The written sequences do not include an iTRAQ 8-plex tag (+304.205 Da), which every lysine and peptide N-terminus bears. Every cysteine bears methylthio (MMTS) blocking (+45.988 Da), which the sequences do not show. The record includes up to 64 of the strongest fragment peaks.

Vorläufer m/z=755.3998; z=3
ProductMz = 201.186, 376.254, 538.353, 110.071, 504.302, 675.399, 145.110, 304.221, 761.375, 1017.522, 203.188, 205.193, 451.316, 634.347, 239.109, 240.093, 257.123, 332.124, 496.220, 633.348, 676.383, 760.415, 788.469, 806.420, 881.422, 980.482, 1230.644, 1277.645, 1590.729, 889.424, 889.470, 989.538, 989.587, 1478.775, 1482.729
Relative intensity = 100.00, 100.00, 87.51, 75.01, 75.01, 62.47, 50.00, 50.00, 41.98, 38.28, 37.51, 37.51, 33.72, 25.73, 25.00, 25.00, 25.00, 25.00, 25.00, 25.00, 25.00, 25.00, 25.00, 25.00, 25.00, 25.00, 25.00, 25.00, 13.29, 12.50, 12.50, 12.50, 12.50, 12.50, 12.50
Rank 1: AQEQQQQMAELHSK
How sure: 99%
Could also be: nothing close
Chemical formula: C81[13C]14H158N28[15N]2O31S
Monoisotopic mass: 2263.1840 Da
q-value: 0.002
Protein's organism: Homo sapiens
Observed mass: 2263.178 Da
Order taken from the database: Q7-L11
Fragment assignments: 451.32 y1; 538.35 y2; 675.40 y3; 376.25 b1; 504.30 b2; 633.35 b3; 889.47 b5; 1017.52 b6; 1230.64 y8-NH3; 257.12 internal QQ; 332.12 internal MAE; 110.07 imm(H)

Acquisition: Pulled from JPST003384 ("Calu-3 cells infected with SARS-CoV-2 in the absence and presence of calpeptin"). The sample comes from Homo sapiens. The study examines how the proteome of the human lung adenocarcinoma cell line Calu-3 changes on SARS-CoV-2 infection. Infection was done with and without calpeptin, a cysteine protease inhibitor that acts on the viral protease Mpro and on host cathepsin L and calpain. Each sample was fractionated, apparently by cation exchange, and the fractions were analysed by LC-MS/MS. Experimental condition: strain: Calu-3; material: cells. Protease for the digest: trypsin. Acquisition instrument: TripleTOF 5600.